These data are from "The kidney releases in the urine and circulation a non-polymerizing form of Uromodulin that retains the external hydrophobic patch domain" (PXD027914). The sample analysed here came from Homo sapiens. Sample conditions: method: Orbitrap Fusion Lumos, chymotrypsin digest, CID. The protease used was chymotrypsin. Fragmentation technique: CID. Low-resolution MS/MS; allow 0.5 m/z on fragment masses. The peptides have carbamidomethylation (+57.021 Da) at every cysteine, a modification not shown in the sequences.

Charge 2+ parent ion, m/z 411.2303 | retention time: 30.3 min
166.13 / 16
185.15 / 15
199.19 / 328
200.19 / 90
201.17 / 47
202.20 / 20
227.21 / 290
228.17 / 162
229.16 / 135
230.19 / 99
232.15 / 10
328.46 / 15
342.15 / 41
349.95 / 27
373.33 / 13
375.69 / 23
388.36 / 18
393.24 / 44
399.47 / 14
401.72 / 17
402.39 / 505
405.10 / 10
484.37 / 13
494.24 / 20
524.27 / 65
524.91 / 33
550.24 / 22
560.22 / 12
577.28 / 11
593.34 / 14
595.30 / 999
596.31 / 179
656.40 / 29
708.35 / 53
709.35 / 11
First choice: IITRDGF, 99%
Modified residues: none
Formula: C37H60N10O11
Precursor mass error: +2.1 ppm
Matched intensity: 71%
Termini: one end was not made by the enzyme
Residues whose order the peaks leave open: T3-R4, D5-G6
Ions assigned: 166.13 = y1+; 595.30 = y5+; 708.35 = y6+; 227.21 = b2+; 484.37 = b4+; 656.40 = b6+; 199.19 = a2+; 402.39 = parent-H2O++; 596.31 = y5+ 13C; 709.35 = y6+ 13C